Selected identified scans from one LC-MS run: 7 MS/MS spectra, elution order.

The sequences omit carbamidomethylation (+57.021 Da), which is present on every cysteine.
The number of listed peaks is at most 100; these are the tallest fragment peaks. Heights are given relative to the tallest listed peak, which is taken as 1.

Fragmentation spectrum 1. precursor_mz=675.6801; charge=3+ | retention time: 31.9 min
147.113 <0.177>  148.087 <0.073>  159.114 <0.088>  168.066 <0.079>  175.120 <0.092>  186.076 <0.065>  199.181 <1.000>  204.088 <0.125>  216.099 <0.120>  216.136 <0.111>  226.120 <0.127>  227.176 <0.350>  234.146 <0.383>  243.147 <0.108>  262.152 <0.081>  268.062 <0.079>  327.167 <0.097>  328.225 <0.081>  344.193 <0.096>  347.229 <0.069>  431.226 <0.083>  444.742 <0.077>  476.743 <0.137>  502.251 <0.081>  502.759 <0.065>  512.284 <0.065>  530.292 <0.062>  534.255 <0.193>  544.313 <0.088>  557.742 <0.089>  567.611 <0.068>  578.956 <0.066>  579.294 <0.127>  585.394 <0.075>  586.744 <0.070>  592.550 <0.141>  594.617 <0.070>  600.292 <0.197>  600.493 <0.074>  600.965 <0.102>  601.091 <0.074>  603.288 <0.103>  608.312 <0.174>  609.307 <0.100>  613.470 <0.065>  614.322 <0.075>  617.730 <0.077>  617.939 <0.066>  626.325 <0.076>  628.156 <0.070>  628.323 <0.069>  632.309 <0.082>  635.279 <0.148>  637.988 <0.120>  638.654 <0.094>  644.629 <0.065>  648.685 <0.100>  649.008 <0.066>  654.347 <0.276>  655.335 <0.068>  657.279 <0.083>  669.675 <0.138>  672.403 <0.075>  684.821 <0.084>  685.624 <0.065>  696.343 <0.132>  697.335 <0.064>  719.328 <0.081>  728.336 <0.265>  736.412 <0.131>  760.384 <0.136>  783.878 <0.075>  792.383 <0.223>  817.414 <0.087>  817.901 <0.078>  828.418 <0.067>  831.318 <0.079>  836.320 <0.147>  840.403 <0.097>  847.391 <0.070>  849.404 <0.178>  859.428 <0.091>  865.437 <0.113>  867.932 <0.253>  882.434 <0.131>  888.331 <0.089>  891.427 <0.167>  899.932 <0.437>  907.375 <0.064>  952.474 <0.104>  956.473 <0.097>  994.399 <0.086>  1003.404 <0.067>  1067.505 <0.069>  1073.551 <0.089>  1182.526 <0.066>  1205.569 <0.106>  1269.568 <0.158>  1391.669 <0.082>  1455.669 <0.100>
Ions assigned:
y1: 147.113
a2: 199.181
internal TN: 216.099
y2-H2O: 216.136
b2: 227.176
y2: 234.146
internal NK: 243.147
b3: 328.225
internal TNK: 344.193
y3: 347.229
internal TNKS: 431.226
y8-CH4SO++: 444.742
y8++: 476.743
y9++: 534.255
y5-CH4SO: 544.313
y16+++: 600.292
y11-CH4SO++: 603.288
y5: 608.312
y11++: 635.279
y17+++: 637.988
prec-CH4SO+++: 654.347
prec-H2O+++: 669.675
y6-CH4SO: 672.403
y12++: 684.821
y13-CH4SO++: 696.343
y13-H2O++: 719.328
y13++: 728.336
y6: 736.412
y14-CH4SO++: 760.384
y14-NH3++: 783.878
y14++: 792.383
y15-H2O++: 840.403
y15++: 849.404
y7: 865.437
y16-CH4SO++: 867.932
y16-NH3++: 891.427
y16++: 899.932
y8: 952.474
y17++: 956.473
y9: 1067.505
b10: 1073.551
y10: 1182.526
y11-CH4SO: 1205.569
y11: 1269.568
y13-CH4SO: 1391.669
y13: 1455.669
Top hit: LLTNKSVSDDSEKNM(+15.99)ISK
Reliability: 99%

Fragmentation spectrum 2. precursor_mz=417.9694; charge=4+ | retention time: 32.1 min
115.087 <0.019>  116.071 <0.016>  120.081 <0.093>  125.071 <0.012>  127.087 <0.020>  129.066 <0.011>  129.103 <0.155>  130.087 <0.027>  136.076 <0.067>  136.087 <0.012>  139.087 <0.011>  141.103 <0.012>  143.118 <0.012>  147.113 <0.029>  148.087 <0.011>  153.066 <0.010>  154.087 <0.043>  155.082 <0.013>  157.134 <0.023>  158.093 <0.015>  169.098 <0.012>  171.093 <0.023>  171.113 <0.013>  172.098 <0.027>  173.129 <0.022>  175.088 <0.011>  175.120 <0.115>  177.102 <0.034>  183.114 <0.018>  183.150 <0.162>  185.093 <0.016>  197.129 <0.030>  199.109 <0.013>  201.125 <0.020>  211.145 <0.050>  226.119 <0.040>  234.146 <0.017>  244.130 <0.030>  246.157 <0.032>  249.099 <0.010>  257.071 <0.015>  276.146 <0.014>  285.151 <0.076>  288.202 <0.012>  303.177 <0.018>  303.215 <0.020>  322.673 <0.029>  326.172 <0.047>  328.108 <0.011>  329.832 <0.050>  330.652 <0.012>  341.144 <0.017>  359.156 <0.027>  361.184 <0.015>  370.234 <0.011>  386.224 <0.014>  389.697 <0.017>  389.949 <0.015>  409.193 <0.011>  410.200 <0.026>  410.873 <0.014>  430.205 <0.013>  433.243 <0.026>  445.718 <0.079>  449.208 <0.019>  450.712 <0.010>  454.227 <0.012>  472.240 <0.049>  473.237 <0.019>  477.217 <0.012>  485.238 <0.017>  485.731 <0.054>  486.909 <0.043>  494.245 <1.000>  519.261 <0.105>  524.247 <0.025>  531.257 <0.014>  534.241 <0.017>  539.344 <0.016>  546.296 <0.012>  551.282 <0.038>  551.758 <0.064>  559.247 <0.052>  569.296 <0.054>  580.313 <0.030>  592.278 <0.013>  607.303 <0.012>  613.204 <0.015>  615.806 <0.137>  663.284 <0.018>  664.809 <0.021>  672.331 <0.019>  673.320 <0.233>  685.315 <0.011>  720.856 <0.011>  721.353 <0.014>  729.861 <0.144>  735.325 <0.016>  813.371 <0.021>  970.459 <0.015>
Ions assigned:
internal PA-CO: 141.103
y1-NH3: 158.093
internal PA: 169.098
y1: 175.120
a2: 183.150
b2: 211.145
internal DK: 244.130
y2: 303.177
internal PLD: 326.172
y8+++: 329.832
internal DKD: 359.156
y13++++: 389.697
y13++++ 13C: 389.949
y6++: 410.200
y10+++: 410.873
y7++: 445.718
internal LDKD: 472.240
y8-H2O++: 485.238
y8-NH3++: 485.731
y12+++: 486.909
y8++: 494.245
y13+++: 519.261
y4: 534.241
y9++: 551.758
internal PLDKD: 569.296
y10++: 615.806
y5: 663.284
y11-NH3++: 664.809
y11++: 673.320
internal PARECA: 685.315
y12-H2O++: 720.856
y12-NH3++: 721.353
y12++: 729.861
y8-NH3: 970.459
Top hit: LPLDKDPARECAQR
Reliability: 99%

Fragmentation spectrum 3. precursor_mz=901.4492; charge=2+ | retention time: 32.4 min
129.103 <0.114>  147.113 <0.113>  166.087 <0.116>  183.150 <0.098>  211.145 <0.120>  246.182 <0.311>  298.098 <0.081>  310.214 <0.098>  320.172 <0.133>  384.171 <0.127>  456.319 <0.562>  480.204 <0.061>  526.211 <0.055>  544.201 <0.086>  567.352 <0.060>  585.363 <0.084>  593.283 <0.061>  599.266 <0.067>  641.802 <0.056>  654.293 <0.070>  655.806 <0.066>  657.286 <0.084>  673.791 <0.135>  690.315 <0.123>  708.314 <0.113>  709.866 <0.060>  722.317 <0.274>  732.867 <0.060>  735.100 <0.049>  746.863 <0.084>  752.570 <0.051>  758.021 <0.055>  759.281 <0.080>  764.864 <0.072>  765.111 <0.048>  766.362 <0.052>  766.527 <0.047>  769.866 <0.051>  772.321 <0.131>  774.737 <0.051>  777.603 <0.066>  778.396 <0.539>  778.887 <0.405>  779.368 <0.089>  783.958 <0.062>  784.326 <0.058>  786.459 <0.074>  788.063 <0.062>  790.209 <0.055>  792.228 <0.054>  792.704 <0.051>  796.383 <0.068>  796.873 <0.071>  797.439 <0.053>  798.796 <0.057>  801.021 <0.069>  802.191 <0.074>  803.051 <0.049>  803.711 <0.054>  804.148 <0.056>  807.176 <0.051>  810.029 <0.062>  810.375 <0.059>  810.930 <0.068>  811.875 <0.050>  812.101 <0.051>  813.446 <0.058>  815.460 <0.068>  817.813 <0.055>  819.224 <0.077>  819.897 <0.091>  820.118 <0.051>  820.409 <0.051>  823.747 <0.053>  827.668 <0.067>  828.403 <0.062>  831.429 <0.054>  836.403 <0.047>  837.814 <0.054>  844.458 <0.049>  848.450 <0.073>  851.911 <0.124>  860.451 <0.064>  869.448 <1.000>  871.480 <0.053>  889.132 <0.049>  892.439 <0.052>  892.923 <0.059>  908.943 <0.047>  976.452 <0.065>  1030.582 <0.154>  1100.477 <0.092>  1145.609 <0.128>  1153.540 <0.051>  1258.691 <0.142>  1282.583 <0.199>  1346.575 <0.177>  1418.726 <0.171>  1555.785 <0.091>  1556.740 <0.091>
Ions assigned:
y1-H2O: 129.103
y1: 147.113
y2: 246.182
internal PIV: 310.214
b3-CH4SO: 320.172
b3: 384.171
y4: 456.319
b4-CH4SO: 480.204
internal HCLD: 526.211
b4: 544.201
y5-H2O: 567.352
y5: 585.363
b5: 657.286
b11++: 673.791
b6-CH4SO: 708.314
y12++: 709.866
b12++: 722.317
b6: 772.321
y13++: 778.396
y7-H2O: 797.439
y7: 815.460
b14++: 828.403
y14++: 851.911
prec-CH4SO++: 869.448
prec-H2O++: 892.439
y9: 1030.582
y10: 1145.609
b10-CH4SO: 1153.540
y11: 1258.691
b11-CH4SO: 1282.583
b11: 1346.575
y12: 1418.726
y13: 1555.785
Top hit: VM(+15.99)HCLDKSTEEPIVK
Reliability: 99%

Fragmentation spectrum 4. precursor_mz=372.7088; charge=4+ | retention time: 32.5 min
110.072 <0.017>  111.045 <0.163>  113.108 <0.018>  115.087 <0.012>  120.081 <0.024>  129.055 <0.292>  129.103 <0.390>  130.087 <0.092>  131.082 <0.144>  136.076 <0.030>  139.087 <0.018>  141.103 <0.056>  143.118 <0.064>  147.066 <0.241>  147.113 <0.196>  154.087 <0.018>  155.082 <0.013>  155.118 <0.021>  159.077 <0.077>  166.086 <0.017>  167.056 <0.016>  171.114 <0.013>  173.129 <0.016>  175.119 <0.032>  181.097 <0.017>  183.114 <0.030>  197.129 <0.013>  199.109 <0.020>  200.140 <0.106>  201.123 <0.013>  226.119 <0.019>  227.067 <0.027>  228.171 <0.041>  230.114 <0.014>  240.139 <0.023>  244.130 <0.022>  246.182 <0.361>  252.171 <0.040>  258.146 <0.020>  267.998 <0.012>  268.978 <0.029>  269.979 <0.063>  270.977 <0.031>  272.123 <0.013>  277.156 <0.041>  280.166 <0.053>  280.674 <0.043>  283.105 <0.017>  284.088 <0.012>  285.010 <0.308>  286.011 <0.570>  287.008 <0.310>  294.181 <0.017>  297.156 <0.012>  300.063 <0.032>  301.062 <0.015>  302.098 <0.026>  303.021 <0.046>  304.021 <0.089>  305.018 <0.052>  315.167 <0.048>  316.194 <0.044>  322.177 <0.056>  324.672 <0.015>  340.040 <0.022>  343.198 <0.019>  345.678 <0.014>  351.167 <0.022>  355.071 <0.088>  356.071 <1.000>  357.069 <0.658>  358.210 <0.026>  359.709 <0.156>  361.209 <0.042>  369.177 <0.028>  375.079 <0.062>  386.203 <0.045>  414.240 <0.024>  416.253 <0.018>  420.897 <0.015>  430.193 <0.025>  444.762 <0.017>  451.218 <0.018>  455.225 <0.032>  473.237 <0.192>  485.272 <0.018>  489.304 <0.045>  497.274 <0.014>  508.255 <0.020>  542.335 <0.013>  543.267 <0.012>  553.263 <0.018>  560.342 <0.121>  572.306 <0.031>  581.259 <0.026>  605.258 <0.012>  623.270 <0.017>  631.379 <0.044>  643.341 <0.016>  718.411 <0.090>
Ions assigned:
y1-H2O: 129.103
y1-NH3: 130.087
y1: 147.113
a2: 200.140
y2-H2O: 228.171
y7+++: 240.139
y2: 246.182
y5++: 280.674
y6++: 316.194
y3-H2O: 343.198
y7++: 359.709
y3: 361.209
y8++: 416.253
y12+++: 420.897
y9++: 444.762
b4: 485.272
y4: 489.304
y5-H2O: 542.335
y5: 560.342
y6: 631.379
y7: 718.411
Top hit: NLKEDGISAAKDVK
Reliability: 99%

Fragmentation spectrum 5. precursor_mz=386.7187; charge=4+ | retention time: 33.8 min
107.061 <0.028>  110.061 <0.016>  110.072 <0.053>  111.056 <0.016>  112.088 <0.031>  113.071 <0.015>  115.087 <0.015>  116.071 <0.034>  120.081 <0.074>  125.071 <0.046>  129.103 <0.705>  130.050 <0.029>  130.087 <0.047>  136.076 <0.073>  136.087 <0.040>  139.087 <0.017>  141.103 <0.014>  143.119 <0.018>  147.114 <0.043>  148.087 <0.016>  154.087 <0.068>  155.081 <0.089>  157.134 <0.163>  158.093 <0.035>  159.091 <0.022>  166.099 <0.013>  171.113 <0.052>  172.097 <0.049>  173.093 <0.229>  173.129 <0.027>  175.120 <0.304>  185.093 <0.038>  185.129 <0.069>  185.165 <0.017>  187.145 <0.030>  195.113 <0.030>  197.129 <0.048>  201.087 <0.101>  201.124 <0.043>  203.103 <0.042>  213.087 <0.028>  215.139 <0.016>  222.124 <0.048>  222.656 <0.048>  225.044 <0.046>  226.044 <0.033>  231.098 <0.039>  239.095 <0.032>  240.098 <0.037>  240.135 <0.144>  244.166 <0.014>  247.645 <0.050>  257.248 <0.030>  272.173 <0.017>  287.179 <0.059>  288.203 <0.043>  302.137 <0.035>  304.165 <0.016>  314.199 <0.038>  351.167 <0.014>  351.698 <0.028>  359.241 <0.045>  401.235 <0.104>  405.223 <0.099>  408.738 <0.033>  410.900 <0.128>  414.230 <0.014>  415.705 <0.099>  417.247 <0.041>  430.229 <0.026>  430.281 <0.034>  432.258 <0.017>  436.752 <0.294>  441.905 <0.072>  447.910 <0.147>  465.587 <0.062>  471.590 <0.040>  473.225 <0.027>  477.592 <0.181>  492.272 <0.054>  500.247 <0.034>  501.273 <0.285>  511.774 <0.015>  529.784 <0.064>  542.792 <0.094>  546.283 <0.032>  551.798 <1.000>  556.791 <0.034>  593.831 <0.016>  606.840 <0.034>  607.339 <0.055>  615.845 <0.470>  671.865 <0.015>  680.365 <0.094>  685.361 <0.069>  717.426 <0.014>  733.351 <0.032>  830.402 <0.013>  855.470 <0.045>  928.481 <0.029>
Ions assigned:
Imm-R-NH3: 112.088
internal AV-CO: 143.119
a2: 157.134
y1-NH3: 158.093
internal AV: 171.113
internal AE-CO: 173.093
y1: 175.120
b2: 185.129
internal AE: 201.087
internal TE-CO: 203.103
internal TE-H2O: 213.087
internal TE: 231.098
y4++: 287.179
internal TEA: 302.137
y2: 304.165
y5++: 351.698
y6++: 401.235
y10+++: 410.900
b11+++: 414.230
y3: 417.247
internal AEKT: 430.229
y7++: 436.752
y12+++: 477.592
y8-H2O++: 492.272
y8++: 501.273
y9-H2O++: 542.792
y9++: 551.798
y10-H2O++: 606.840
y10-NH3++: 607.339
y10++: 615.845
y11++: 680.365
y7-NH3: 855.470
Top hit: LAEKTEAVERLER
Reliability: 99%

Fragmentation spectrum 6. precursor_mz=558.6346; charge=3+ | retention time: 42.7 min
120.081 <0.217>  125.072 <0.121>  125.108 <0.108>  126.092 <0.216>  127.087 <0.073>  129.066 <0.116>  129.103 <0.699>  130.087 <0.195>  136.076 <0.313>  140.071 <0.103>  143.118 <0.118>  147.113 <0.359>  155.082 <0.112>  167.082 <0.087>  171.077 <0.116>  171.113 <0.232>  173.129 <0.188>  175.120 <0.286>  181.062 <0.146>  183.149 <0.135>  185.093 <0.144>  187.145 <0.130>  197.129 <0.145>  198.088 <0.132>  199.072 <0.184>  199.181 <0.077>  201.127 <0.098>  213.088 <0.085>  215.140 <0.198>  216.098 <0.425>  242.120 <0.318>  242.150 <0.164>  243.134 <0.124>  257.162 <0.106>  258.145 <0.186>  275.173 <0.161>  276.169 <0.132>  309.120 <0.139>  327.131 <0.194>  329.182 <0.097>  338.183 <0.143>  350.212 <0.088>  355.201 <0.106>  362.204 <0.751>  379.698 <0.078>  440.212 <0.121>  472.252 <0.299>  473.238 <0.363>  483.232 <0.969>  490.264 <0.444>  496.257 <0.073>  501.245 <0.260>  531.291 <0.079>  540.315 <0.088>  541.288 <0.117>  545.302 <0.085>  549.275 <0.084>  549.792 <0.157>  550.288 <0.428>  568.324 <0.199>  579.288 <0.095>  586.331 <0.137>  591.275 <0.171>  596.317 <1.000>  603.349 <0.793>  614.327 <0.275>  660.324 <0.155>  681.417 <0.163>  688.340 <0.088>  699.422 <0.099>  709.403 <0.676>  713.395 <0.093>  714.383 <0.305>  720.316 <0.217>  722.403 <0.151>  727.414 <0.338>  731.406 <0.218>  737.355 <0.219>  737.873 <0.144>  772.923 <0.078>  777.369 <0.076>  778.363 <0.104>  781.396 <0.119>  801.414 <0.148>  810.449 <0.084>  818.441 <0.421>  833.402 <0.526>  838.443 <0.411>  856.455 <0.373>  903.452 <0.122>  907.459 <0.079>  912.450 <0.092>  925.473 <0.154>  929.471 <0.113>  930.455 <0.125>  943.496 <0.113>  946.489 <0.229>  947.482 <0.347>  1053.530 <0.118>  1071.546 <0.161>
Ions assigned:
y1-H2O: 129.103
y1-NH3: 130.087
y1: 147.113
internal TN-H2O: 198.088
b2-H2O: 213.088
internal LE-CO: 215.140
internal TN: 216.098
b4-H2O++: 242.120
internal QL: 242.150
internal LE: 243.134
y2-H2O: 257.162
y2-NH3: 258.145
y2: 275.173
b3-H2O: 327.131
internal SQL: 329.182
b6-H2O++: 355.201
y3: 362.204
b8++: 472.252
y4-NH3: 473.238
b4-H2O: 483.232
y4: 490.264
b4: 501.245
a5: 586.331
b5-H2O: 596.317
y5: 603.349
b5: 614.327
a6: 699.422
b6-H2O: 709.403
y6-H2O: 713.395
y6-NH3: 714.383
y12++: 722.403
b6: 727.414
y6: 731.406
y13++: 772.923
y7-NH3: 801.414
y7: 818.441
b7-H2O: 838.443
b7: 856.455
b8-H2O: 925.473
y8-H2O: 929.471
y8-NH3: 930.455
b8: 943.496
y8: 947.482
b9-H2O: 1053.530
b9: 1071.546
Top hit: ETNRLLESQLQSQK
Reliability: 99%

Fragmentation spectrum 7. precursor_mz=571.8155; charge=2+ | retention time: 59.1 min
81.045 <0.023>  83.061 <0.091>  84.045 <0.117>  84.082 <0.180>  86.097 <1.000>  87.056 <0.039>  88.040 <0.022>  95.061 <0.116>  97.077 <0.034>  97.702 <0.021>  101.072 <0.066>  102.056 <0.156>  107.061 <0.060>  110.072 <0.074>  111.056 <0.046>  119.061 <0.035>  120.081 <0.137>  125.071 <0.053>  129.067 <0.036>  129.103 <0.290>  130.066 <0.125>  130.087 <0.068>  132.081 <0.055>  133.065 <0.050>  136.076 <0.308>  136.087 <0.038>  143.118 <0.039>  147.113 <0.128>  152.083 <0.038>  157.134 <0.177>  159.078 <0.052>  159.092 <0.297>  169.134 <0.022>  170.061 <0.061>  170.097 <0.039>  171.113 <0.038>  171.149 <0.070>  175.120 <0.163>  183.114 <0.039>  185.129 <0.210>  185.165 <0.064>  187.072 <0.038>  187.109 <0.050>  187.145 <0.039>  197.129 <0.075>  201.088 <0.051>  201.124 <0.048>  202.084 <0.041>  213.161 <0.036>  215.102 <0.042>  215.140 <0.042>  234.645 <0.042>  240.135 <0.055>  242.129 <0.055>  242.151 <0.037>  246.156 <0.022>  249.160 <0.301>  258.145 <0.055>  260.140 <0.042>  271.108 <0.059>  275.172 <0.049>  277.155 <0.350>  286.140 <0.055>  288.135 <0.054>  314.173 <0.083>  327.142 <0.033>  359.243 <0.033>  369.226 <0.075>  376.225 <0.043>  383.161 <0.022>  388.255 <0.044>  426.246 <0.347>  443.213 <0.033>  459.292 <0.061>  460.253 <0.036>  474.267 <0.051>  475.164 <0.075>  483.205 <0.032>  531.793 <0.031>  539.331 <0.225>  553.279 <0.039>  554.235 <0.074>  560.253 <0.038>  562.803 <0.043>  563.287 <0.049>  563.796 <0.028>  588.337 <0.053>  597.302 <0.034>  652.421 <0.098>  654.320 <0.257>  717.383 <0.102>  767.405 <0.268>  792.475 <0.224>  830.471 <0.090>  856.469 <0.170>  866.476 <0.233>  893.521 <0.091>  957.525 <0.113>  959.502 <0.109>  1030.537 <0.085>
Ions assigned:
Imm-L/I: 86.097
Imm-Y: 136.076
y1: 175.120
a2: 249.160
b2: 277.155
b3: 376.225
y5: 597.302
y6: 654.320
y7: 767.405
y8: 866.476
Top hit: IYVIGGYTTR
Reliability: 98%
Probable co-eluting peptide: LAELEEALQK (2+, m/z 572.32): y1 147.113, b2 185.129, y2 275.172, b3 314.173, y3 388.255, y4 459.292, y5 588.337, y6 717.383, y7 830.471, y8 959.502

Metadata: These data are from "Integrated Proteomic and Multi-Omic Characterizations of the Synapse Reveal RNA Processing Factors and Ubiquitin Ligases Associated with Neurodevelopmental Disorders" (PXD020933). The study covers Homo sapiens and Mus musculus. The study maps the composition of the excitatory synapse by proteomics of postsynaptic density (PSD) preparations from human iPSC-derived induced neurons and third-trimester fetal human cortex. It also maps the interactors of the neurodevelopmental disorder proteins CUL3 and DDX3X by immunoprecipitation from adult mouse cortex, with IgG as control. Digestion was done with trypsin. Tandem mass spectra were obtained on Q Exactive by means of HCD fragmentation.